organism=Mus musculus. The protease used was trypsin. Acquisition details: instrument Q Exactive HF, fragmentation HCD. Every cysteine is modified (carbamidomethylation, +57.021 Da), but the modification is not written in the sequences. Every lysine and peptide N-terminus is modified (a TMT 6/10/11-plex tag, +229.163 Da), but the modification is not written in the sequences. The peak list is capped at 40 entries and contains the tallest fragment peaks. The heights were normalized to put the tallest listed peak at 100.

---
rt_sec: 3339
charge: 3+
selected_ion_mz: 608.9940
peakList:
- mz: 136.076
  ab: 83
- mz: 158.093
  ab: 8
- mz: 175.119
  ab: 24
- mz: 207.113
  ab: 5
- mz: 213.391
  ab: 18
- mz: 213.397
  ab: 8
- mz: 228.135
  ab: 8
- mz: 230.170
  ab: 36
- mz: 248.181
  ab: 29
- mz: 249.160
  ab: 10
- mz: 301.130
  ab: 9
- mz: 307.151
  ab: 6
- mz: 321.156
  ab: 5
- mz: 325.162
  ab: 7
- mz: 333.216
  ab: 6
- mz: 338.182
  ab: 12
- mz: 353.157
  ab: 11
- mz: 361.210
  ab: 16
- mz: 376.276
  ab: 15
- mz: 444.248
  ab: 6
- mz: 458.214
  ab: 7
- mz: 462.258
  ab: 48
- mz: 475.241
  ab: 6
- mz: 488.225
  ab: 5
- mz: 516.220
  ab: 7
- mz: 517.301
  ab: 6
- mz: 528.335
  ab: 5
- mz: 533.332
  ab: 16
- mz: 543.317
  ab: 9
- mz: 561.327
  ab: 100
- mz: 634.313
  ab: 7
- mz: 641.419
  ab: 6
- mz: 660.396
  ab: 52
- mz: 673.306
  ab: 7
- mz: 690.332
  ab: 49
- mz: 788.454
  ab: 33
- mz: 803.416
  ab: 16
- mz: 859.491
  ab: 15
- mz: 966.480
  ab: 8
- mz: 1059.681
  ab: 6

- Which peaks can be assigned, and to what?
  175.12 = y1 +R; 338.18 = y2 +Y; 475.24 = y3 +H; 690.33 = y6 +GGT; 803.42 = y7 +I; 966.48 = y8 +Y; 361.21 = b1 +M; 462.26 = b2 +T; 561.33 = b3 +V; 660.40 = b4 +V; 788.45 = b5 +Q; 859.49 = b6 +A; 158.09 = y1-NH3; 321.16 = y2-NH3; 458.21 = y3-NH3; 673.31 = y6-NH3; 444.25 = b2-H2O; 543.32 = b3-H2O; 333.22 = a1; 533.33 = a3; 228.14 = int VQ; 301.13 = int HY; 353.16 = int GGTH; 136.08 = Y immonium; 230.17 = cleaved tag

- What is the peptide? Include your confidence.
  MTVVQAYIGGTHYR - 0.99

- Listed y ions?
  y1, y2, y3, y6, y7 and y8.

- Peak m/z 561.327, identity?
  m/z 561.327, ion b3, the first 3 residues (MTV), charge 1+.